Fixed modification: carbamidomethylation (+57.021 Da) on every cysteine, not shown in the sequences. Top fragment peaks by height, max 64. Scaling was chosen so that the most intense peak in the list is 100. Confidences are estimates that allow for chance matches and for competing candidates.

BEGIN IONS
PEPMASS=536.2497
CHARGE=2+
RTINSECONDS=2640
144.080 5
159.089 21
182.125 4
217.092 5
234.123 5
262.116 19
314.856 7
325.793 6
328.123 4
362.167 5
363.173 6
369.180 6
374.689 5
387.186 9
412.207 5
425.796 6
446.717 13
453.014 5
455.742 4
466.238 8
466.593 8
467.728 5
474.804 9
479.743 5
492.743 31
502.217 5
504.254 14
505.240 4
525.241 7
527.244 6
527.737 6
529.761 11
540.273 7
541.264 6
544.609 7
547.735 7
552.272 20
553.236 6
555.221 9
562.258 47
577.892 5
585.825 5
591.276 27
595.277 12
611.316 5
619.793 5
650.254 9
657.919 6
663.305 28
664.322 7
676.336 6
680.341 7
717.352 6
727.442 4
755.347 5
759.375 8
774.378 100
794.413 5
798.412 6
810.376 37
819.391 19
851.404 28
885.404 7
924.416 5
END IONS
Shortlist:
#1 FNFTGGSEGR (confidence 90%)
Mass error: +6.3 ppm
Matched intensity: 22%
Bonds covered: 5 of 9
Protein match: Nucleoside-diphosphate-sugar epimerase (CPM_0046, A0A1N5S270)
Protein's organism: Cuniculiplasma divulgatum
Precursor neutral mass: 1070.485 Da
Residues whose order the peaks leave open: G6-R10
Identified fragments:
* 234.123 = a2
* 262.116 = b2
* 505.240 = y5
* 527.244 = prec-H2O++
* 527.737 = prec-NH3++
* 562.258 = y6
* 663.305 = y7
* 810.376 = y8
* 924.416 = y9

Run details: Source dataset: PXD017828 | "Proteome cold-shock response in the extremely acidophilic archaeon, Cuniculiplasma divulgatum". The sample derives from Cuniculiplasma divulgatum. Recorded for this sample: strain: S5 (JCM 30642T); material: cells; medium: modified DSMZ medium 88. Digestion: trypsin.